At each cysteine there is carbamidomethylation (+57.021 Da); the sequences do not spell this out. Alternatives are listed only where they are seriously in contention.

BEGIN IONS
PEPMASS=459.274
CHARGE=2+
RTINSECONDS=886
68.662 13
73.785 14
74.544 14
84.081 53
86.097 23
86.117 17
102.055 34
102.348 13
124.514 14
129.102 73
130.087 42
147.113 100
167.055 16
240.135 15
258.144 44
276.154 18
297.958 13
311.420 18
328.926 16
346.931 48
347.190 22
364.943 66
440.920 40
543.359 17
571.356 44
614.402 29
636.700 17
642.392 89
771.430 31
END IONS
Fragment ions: [(147.113, "y1 +K"), (276.154, "y2 +E"), (347.190, "y3 +A"), (571.356, "b5"), (642.392, "b6 +A"), (771.430, "b7 +E"), (129.102, "y1-H2O"), (130.087, "y1-NH3"), (258.144, "y2-H2O"), (543.359, "a5"), (84.081, "Imm-K-NH3"), (86.097, "Imm-L/I"), (102.055, "Imm-E")]
Sequences that fit:
1. RVTTIAEK: fairly high, 90%
PTMs: none; Theoretical neutral mass: 916.5342 Da; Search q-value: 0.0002; Protein: Glycine--tRNA ligase beta subunit (glyS, A0ABM5LYU8); Residues: 364-371; Protein's organism: Bacillus atrophaeus; Residues the ladder does not order: R1-I5

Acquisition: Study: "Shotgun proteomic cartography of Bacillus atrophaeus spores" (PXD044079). Sample source (organism): Bacillus atrophaeus ATCC 9372. The sample: strain: ATCC 9372; material: spores; extract: SDS-PAGE single band, trypsin digest. The digest was prepared with trypsin. Source instrument: Q Exactive HF.